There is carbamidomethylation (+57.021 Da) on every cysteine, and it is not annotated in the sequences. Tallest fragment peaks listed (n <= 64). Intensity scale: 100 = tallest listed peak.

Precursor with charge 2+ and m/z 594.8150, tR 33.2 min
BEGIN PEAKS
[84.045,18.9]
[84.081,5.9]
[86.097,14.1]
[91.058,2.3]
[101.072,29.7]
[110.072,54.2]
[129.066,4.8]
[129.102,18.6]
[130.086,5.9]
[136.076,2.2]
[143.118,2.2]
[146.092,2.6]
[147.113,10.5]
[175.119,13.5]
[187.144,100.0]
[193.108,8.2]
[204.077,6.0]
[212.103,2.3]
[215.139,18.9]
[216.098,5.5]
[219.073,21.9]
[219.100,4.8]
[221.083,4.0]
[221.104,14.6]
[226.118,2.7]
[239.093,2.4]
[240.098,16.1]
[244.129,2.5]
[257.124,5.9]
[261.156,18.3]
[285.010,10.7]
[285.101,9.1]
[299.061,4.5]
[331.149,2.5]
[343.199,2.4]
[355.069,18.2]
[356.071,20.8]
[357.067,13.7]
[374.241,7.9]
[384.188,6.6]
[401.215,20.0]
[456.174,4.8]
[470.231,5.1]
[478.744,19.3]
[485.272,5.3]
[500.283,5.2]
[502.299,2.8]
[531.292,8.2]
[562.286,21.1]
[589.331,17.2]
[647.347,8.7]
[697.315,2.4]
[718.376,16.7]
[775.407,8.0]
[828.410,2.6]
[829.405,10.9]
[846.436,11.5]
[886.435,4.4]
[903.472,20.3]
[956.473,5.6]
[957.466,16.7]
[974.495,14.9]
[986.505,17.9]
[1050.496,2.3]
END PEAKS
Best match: TLQQESQLNK (prob. 0.99)
Elemental formula: C49H85N15O19 | Calculated monoisotopic mass: 1187.6146 Da | Bond coverage: 8 of 9 | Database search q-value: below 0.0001 | From protein: E3 SUMO-protein ligase RanBP2 (Nup358, A0A0B4K7J2)
Assigned peaks:
- a2, 187.144
- imm(Q), 101.072
- y8-H2O^2+, 478.744
- b2, 215.139
- imm(E-H2O), 84.045
- y1-H2O, 129.102
- y2, 261.156
- y5, 589.331
- y6, 718.376
- y8-NH3, 957.466
- y8, 974.495
- imm(L/I), 86.097
- y7, 846.436
- y7-NH3, 829.405
- y1, 147.113
- y3, 374.241
- imm(K-NH3), 84.081
- y1-NH3, 130.086
- y8-H2O, 956.473
- y4-NH3, 485.272
- y4, 502.299
- y2-NH3, 244.129
- b3, 343.199
Another precursor seems to contribute: HM(+15.99)QQFVPER (2+, m/z 594.28): y1 175.119, b2 285.101, y3 401.215, y4 500.283, y6 775.407, y7 903.472

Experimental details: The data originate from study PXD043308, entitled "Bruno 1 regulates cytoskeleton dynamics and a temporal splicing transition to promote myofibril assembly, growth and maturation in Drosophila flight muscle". The sample material stems from Drosophila melanogaster. Conditions of this sample: material: flight muscle. Enzymatic digestion was performed using trypsin. MS instrument: Q Exactive HF | fragmentation: HCD.